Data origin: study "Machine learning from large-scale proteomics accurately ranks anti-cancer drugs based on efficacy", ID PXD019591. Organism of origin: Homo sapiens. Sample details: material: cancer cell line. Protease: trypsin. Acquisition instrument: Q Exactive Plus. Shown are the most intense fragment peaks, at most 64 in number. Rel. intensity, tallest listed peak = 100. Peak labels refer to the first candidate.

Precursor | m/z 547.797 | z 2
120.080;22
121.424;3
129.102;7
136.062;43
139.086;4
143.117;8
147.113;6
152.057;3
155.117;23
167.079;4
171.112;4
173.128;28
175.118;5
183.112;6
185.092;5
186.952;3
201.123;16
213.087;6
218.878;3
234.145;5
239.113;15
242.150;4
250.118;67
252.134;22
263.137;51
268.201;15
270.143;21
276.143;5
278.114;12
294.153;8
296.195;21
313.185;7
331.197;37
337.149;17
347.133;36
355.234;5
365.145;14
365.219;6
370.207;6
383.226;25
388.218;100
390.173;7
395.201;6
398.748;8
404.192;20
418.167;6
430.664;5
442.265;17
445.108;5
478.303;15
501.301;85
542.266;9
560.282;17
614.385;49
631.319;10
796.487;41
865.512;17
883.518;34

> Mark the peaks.
147.113: y1+ +K | 234.145: y2+ +S | 331.197: y3+ +P | 388.218: y4+ +G | 501.301: y5+ +I | 614.385: y6+ +I | 201.123: b2+ +LS | 129.102: y1-H2O+ | 313.185: y3-H2O+ | 370.207: y4-H2O+ | 242.150: y5-H2O++ | 355.234: y7-H2O++ | 796.487: y8-H3PO4+ | 398.748: y8-H3PO4++ | 883.518: y9-H3PO4+ | 442.265: y9-H3PO4++ | 183.112: b2-H2O+ | 270.143: b3-H3PO4+ | 383.226: b4-H3PO4+ | 173.128: a2+ | 143.117: int. IG-CO | 167.079: int. PS-H2O | 171.112: int. IG | 185.092: int. PS

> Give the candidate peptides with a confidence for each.
* LSS[+79.9663]LIIGPSK [0.99]

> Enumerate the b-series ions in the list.
b2.

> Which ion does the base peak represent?
mz=388.218; ion=y4+; description=the last 4 residues (GPSK), charge 1+

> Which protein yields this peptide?
La-related protein 4B (LARP4B, Q92615), residues 554 to 563.